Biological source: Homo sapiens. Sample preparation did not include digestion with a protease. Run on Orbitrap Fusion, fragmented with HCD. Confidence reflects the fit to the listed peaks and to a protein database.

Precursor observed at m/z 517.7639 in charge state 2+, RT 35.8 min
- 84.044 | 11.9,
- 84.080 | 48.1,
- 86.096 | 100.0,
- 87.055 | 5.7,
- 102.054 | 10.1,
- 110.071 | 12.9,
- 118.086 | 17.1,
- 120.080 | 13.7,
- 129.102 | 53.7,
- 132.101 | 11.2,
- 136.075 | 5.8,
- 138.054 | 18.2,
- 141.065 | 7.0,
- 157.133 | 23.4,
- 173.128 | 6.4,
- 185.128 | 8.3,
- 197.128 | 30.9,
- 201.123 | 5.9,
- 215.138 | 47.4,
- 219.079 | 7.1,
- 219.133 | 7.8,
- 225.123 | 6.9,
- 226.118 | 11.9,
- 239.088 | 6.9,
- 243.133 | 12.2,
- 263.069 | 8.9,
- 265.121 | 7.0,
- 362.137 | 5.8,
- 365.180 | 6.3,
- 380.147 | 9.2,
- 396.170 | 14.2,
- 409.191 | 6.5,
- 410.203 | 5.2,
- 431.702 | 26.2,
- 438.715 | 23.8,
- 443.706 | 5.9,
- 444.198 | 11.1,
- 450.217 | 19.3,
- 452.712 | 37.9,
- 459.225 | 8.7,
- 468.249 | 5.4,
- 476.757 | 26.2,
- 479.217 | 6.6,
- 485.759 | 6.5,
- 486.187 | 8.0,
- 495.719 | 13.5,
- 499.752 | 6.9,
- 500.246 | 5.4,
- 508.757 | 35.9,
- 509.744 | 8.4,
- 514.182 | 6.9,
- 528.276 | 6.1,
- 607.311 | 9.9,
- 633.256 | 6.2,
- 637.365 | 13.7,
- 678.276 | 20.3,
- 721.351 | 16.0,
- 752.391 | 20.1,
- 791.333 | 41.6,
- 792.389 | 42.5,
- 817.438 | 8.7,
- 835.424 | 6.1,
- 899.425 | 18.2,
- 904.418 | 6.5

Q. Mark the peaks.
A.
118.09	y1+
265.12	y2+
380.15	y3+
479.22	y4+
607.31	y5+
721.35	y6+
792.39	y7+
243.13	b2+
459.23	b8++
201.12	y2-CH4SO+
362.14	y3-H2O+
225.12	b2-H2O+
410.20	b4-H2O+
637.37	b6-H2O+
752.39	b7-H2O+
899.43	b8-H2O+
450.22	b8-H2O++
102.05	a1+
215.14	a2+
485.76	parent-CH4SO++
508.76	parent-H2O++
84.04	immonium E-H2O
84.08	immonium K-NH3
86.10	immonium L/I
87.06	immonium N

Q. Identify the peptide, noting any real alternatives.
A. ELANKVDM(+15.99)V
Estimated confidence: very strong

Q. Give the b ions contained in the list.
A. b2 and b8.